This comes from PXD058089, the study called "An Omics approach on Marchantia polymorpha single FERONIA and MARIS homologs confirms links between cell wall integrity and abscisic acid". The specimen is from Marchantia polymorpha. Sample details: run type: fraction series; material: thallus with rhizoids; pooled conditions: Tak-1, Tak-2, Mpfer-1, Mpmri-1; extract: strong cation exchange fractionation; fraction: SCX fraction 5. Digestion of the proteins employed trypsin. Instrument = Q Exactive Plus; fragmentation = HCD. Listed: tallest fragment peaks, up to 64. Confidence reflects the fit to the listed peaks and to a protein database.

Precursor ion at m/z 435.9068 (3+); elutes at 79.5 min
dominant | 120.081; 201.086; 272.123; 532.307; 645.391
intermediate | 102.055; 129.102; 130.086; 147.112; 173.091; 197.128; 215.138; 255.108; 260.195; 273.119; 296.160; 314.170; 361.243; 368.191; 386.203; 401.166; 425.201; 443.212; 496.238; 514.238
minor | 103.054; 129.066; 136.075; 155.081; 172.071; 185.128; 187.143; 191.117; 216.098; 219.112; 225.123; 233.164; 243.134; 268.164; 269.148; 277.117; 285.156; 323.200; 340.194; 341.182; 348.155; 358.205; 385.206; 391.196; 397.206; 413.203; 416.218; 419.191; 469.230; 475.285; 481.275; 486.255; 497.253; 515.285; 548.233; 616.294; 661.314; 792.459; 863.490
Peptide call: EIAEAFLGNTIK
P(correct): 0.99
Alternatives: nothing close
Formula: C59H96N14O19 | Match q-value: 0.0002 | Order not fixed by the main ion series: E1-I2
Identified fragments: 102.055 a(1), 120.081 immonium F, 129.102 y(1)-18, 130.086 y(1)-17, 147.112 y(1), 172.071 int(GN), 173.091 int(AE-28), 185.128 int(IA), 191.117 int(AF-28), 201.086 int(AE), 215.138 a(2), 216.098 int(NT), 219.112 int(AF), 225.123 b(2)-18, 243.134 b(2), 255.108 int(GNT-18), 260.195 y(2), 272.123 int(AEA), 273.119 int(GNT), 285.156 int(LGN), 296.160 b(3)-18, 314.170 b(3), 323.200 y(6)^2+, 348.155 int(EAF), 361.243 y(3), 385.206 int(IAEA), 386.203 int(LGNT), 419.191 int(AEAF), 425.201 b(4)-18, 443.212 b(4), 475.285 y(4), 496.238 b(5)-18, 515.285 y(5)-17, 532.307 y(5), 645.391 y(6), 661.314 b(6), 792.459 y(7), 863.490 y(8)